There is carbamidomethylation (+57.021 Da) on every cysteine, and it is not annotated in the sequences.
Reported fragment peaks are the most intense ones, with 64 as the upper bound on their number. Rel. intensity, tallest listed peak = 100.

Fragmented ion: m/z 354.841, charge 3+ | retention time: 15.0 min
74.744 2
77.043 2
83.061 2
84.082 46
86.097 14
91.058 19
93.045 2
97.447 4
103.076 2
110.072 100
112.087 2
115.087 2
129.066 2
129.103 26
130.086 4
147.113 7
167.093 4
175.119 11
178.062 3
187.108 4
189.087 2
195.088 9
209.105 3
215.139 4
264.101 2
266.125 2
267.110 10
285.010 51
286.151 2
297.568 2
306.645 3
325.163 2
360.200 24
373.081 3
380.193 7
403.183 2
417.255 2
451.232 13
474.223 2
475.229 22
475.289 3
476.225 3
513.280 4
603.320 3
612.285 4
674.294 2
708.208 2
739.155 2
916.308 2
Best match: HEIAHDGQR [confident]
Elemental formula: C43H67N17O15; Calculated monoisotopic mass: 1061.5003 Da; Explained intensity: 48%; Bonds covered: 6 of 8; Taxon: Mus musculus
Ion assignments: y1 = 175.119, y3 = 360.200, y4 = 475.229, y5 = 612.285, y5^2 = 306.645, b2 = 267.110, b3 = 380.193, b4 = 451.232, y2-17 = 286.151, internal-AH = 209.105, imm(L/I) = 86.097, imm(H) = 110.072, imm(R-17) = 112.087

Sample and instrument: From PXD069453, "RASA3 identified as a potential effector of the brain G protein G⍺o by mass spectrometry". Organism: Mus musculus. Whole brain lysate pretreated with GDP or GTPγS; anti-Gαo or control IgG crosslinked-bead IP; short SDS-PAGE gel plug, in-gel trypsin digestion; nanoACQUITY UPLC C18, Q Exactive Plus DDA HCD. Conditions of this sample: material: whole brain lysate immunoprecipitate; treatment: anti-Gαo IP, GDP; dose: 100 µM nucleotide; extract: gel plug in-gel tryptic digest. The proteins had been digested by trypsin. Mass spectrometer: Q Exactive Plus. Fragmentation method: HCD.